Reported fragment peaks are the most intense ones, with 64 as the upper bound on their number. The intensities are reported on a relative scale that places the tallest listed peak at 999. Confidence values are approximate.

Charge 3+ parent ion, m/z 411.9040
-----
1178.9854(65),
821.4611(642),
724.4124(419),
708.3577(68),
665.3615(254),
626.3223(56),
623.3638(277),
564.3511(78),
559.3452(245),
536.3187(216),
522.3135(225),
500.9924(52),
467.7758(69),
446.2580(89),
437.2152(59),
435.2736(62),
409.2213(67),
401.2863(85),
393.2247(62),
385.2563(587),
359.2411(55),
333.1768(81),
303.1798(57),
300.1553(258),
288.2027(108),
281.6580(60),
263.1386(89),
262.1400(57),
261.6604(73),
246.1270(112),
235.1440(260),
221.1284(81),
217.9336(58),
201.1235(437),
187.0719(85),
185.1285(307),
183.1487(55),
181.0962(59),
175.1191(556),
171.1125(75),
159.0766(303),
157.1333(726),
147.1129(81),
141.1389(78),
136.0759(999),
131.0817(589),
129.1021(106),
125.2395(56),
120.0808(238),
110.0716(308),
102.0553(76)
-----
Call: LADLPTTHPIR
Certainty: 99%
Mods: none
Theoretical neutral mass: 1232.6877 Da
Precursor error: +2.0 ppm
Explained intensity: 50%
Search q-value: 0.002
Species: Oryza sativa
Order not fixed by the main ion series: L1-A2
Assigned peaks:
mz,ion
110.07,imm(H)
157.13,a2
159.08,AD-CO internal
175.12,y1
185.13,b2
187.07,AD internal
261.66,y4^2
288.20,y2
300.16,b3
303.18,y5-H2O^2
385.26,y3
437.22,PTTH internal
467.78,y8^2
522.31,y4
623.36,y5
724.41,y6
821.46,y7

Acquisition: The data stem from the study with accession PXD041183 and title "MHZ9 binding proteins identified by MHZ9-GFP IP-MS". This one is from Oryza sativa. Protein cleavage by trypsin. Which instrument? Q Exactive.